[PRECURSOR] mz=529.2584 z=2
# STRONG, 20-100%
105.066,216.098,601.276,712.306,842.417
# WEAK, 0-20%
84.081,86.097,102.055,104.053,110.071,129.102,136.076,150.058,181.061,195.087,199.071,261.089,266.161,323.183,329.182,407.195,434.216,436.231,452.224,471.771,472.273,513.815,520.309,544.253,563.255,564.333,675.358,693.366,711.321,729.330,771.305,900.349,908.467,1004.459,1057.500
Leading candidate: SQIQGHKEM [99%]
Modified residues: none
Chemical formula: C43H72N14O15S
Error: +0.0 ppm
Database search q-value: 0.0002
Organism: Homo sapiens
Measured neutral mass: 1056.502 Da
Residues whose order the peaks leave open: S1-Q2, K7-E8
Fragment annotation: b2 = 216.098 | y7 = 842.417 | y5 = 601.276 | y6-17 = 712.306 | y3 = 407.195 | b2-17 = 199.071 | y4 = 544.253 | y6-18 = 711.321 | imm L/I = 86.097 | y2-18 = 261.089 | y6 = 729.330 | b8 = 908.467 | imm K-17 = 84.081 | internal HK = 266.161 | imm H = 110.071 | internal GH = 195.087 | b3 = 329.182 | internal GHKE = 452.224 | internal IQGH = 436.231 | internal GHK = 323.183 | imm E = 102.055 | y1 = 150.058 | imm M = 104.053

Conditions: Sample source (organism): Homo sapiens. Recorded for this sample: extract: MHC class I immunoprecipitated peptides. These peptides were analyzed without prior protease digestion. The data come from orbitrap.